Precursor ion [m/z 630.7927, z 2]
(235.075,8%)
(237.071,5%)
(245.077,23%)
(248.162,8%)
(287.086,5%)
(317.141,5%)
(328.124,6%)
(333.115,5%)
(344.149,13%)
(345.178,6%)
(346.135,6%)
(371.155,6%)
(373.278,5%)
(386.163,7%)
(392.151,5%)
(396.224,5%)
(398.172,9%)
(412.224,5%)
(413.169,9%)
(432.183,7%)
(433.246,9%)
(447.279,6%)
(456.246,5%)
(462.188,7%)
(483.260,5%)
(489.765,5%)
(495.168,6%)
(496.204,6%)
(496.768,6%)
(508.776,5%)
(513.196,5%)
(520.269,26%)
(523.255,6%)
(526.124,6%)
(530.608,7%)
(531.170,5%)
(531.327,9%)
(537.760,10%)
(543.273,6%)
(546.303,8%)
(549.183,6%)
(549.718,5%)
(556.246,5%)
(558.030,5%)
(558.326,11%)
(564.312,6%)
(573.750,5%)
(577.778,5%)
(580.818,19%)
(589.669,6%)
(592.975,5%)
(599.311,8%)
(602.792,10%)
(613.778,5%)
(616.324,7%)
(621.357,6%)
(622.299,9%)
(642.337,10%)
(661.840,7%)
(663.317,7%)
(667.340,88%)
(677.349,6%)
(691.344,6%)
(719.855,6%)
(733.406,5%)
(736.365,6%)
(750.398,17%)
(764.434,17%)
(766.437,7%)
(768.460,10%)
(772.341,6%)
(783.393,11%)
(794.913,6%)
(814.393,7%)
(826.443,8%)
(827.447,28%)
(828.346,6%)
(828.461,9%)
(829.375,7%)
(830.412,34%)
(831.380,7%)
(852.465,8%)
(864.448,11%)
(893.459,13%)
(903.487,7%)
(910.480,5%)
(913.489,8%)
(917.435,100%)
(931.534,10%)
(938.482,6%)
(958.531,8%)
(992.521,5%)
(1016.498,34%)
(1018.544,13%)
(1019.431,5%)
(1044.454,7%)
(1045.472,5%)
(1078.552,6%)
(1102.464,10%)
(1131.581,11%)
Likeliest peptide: DEVSYFSANTK [secure]
Precursor mass error: +3.1 ppm
Intensity explained: 36%
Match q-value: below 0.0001
Source protein: Inactive phospholipase C-like protein 1 (PLCL1, Q15111)
Species: Homo sapiens
Observed mass: 1259.571 Da
Order not shown by the fragments: D1-E2, A8-N9, T10-K11
Matched peaks:
917.435	y8
667.340	y6
1016.498	y9
830.412	y7
520.269	y5
245.077	b2
344.149	b3
398.172	int SYF
433.246	y4
413.169	b4-H2O
248.162	y2
345.178	y3-NH3
828.346	b7

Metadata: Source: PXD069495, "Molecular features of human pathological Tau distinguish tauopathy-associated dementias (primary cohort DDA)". The sample analysed here came from Homo sapiens. Conditions of this sample: material: cerebral cortex; clinical group: chronic traumatic encephalopathy; extract: sarkosyl-insoluble fraction. Peptides were produced with trypsin as the protease. Spectra from timsTOF Pro.